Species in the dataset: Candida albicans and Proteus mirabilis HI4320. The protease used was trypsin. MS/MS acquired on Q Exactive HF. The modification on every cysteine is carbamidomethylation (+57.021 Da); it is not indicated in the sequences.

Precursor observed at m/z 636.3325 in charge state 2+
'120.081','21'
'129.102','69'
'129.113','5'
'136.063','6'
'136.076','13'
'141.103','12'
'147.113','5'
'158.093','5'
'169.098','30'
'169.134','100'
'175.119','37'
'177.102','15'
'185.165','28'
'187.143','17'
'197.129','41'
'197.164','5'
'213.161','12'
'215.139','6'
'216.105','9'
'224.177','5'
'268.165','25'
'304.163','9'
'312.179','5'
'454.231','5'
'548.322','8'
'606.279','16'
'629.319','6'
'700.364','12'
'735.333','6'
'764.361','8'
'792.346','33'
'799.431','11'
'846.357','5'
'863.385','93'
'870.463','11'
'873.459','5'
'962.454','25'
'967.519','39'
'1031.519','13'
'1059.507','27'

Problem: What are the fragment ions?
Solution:
129.113 immonium R
136.076 immonium Y
158.093 y1-NH3+
175.119 y1+
185.165 a2+
213.161 b2+
268.165 internal PVA
312.179 y2+
454.231 internal PVAGE
606.279 y4+
735.333 y5+
792.346 y6+
846.357 y7-NH3+
863.385 y7+
962.454 y8+
1059.507 y9+

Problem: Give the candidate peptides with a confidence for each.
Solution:
1. VLPVAGEYMHR (confidence 0.99)